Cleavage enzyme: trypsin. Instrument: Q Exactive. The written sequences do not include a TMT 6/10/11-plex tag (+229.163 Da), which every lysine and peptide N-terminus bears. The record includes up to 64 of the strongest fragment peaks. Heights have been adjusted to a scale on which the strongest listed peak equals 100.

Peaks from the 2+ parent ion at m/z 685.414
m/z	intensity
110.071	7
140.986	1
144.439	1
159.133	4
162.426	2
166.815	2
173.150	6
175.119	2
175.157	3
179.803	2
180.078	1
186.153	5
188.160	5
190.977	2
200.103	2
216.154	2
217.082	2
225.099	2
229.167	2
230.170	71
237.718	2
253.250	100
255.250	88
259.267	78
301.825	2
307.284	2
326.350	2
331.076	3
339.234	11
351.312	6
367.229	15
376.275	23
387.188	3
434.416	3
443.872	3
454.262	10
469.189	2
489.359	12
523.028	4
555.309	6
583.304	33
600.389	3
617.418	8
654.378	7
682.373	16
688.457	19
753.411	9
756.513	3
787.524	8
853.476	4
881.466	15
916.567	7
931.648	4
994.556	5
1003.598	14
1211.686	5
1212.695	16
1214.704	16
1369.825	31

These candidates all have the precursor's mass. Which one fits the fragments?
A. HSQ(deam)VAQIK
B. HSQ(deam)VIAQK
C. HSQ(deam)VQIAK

A, i.e. HSQ(deam)VAQIK. Matched b and y ion counts: 14 for A, 10 for B and 10 for C.

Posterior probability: 0.99
Matched peaks: 110.071 = immonium H, 230.170 = cleaved tag, 339.234 = a_1, 367.229 = b_1, 376.275 = y_1, 387.188 = internal SQ(deam)VA, 454.262 = b_2, 489.359 = y_2, 555.309 = a_3, 583.304 = b_3, 600.389 = y_3-NH3, 617.418 = y_3, 654.378 = a_4, 682.373 = b_4, 688.457 = y_4, 753.411 = b_5, 787.524 = y_5, 853.476 = a_6, 881.466 = b_6, 916.567 = y_6, 994.556 = b_7, 1003.598 = y_7, 1369.825 = p